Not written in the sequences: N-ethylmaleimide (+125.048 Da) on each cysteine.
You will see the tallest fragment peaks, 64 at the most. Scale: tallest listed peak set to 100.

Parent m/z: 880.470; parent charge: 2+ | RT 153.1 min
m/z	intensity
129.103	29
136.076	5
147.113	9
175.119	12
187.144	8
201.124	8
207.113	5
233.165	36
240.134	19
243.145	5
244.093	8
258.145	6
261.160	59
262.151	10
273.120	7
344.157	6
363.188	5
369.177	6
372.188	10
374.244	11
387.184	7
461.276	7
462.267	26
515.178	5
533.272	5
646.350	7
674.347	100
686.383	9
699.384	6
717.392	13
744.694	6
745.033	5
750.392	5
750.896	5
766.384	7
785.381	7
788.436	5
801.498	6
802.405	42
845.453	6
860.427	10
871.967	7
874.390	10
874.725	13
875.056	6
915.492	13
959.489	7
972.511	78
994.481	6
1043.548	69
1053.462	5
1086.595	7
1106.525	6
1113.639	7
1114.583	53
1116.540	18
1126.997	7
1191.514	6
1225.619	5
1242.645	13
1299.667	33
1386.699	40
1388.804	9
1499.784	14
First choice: FLLSGQAAGLQPDSISR - very strong
Modifications: none
Chemical formula: C77H126N22O25
Calculated monoisotopic mass: 1758.9264 Da
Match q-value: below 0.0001
Protein match: Huntingtin homolog (htt, Q9U999)
Location: 803-819
Organism: Drosophila melanogaster
Stretches of unproven order: F1-L2, P12-D13, S14-I15
Fragment assignments:
175.119  y1
262.151  y2
462.267  y4
674.347  y6
802.405  y7
915.492  y8
972.511  y9
1043.548  y10
1114.583  y11
1242.645  y12
1299.667  y13
1386.699  y14
1499.784  y15
750.392  y15^2
261.160  b2
374.244  b3
461.276  b4
646.350  b6
717.392  b7
788.436  b8
845.453  b9
1086.595  b11
785.381  y7-NH3
1225.619  y12-NH3
699.384  b7-H2O
233.165  a2
201.124  LS internal
240.134  LSG-H2O internal
258.145  LSG internal
273.120  SGQ internal
344.157  SGQA internal
750.896  y15^2+i

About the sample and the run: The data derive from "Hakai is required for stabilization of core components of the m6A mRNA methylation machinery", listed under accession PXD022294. This sample is of Drosophila melanogaster origin. The study asks how the E3 ubiquitin ligase Hakai contributes to the m6A mRNA methyltransferase complex in Drosophila S2R+ cells. Proteome analyses compared Hakai-depleted cells with lacZ dsRNA control cells using SILAC forward and reverse label swaps, and label-free proteomes were acquired for control knockdowns. Cleavage enzyme: trypsin. Data were collected with HCD fragmentation on Q Exactive Plus.